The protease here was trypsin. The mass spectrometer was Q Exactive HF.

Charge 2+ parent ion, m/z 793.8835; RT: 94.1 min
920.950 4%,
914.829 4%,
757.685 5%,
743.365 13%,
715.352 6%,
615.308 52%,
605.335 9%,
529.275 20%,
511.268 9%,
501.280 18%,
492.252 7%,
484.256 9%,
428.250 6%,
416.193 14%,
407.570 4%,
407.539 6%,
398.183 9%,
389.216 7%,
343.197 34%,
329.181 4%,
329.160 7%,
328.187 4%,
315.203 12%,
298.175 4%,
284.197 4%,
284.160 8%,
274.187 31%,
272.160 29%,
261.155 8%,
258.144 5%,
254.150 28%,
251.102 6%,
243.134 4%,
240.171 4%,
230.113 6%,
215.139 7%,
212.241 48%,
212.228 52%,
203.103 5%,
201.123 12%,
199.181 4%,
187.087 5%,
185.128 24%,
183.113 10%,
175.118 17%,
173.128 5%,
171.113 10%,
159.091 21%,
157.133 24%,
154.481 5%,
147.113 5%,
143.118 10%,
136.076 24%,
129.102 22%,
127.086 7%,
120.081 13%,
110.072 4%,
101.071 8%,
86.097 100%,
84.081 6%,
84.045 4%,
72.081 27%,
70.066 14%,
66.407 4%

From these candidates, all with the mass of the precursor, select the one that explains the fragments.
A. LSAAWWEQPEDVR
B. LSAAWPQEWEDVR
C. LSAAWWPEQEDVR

A, LSAAWWEQPEDVR. Tally of matched b and y ions: 10 for A, 7 for B and 8 for C.

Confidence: confident
Peak annotations: 175.118 -> y1, 274.187 -> y2, 389.216 -> y3, 615.308 -> y5, 743.365 -> y6, 201.123 -> b2, 272.160 -> b3, 343.197 -> b4, 529.275 -> b5, 715.352 -> b6, 183.113 -> b2-H2O, 254.150 -> b3-H2O, 511.268 -> b5-H2O, 173.128 -> a2, 315.203 -> a4, 501.280 -> a5, 230.113 -> int(SAA), 329.160 -> int(AAW), 416.193 -> int(SAAW), 70.066 -> immonium P, 72.081 -> immonium V, 84.045 -> immonium E-H2O, 86.097 -> immonium L/I, 101.071 -> immonium Q, 159.091 -> immonium W